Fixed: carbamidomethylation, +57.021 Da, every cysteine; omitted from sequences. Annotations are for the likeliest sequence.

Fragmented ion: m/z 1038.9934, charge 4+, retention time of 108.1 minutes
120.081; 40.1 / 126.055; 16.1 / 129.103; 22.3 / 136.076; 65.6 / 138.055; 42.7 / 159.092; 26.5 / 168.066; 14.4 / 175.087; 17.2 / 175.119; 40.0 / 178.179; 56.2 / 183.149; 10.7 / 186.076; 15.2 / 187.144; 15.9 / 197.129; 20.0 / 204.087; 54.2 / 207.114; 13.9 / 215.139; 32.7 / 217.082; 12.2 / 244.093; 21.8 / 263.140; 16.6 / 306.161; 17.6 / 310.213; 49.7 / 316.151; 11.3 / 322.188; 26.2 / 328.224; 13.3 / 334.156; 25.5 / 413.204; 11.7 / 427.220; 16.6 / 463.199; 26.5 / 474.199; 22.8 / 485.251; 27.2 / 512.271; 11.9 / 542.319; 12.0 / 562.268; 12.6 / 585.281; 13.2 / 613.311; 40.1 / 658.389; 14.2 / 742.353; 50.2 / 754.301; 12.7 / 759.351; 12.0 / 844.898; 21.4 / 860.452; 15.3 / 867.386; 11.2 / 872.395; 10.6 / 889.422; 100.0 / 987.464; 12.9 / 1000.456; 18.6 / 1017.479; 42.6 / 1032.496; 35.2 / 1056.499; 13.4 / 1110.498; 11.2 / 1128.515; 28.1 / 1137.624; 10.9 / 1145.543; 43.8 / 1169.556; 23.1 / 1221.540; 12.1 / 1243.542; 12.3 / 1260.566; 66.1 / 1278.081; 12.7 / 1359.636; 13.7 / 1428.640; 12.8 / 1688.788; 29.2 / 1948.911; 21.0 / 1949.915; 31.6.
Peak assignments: 175.12 y1 +R; 322.19 y2 +F; 485.25 y3 +Y; 613.31 y4 +Q; 742.35 y5 +E; 889.42 y6 +F; 1017.48 y7 +Q; 1145.54 y8 +Q; 1260.57 y9 +D; 1359.64 y10 +V; 1948.91 y15; 215.14 b2 +LT; 328.22 b3 +I; 542.32 b5 +VD; 872.40 y6-NH3; 1000.46 y7-NH3; 1128.52 y8-NH3; 1243.54 y9-NH3; 197.13 b2-H2O; 310.21 b3-H2O; 187.14 a2; 217.08 internal-DT; 244.09 internal-DQ; 263.14 internal-YV; 316.15 internal-VDT; 413.20 internal-VDTP; 427.22 internal-PITD; 474.20 internal-PGFGD; 120.08 immonium F; 136.08 immonium Y; 159.09 immonium W; 1949.92 y15 13C
First choice: LTIVDTPGFGDAVNNSECWKPITDYVDQQFEQYFR, 0.90
Precursor error: +5.6 ppm
Share of listed intensity explained: 60%
Bond coverage: 14 of 34
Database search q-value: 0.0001
Measured neutral mass: 4151.944 Da
Stretches of unproven order: L1-T2, V4-D5, T6-K20, P21-Y25

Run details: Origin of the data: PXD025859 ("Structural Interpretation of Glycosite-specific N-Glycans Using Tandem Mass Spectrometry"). Proteins were digested with trypsin. The instrument was Orbitrap Fusion Lumos, and the fragmentation method was HCD.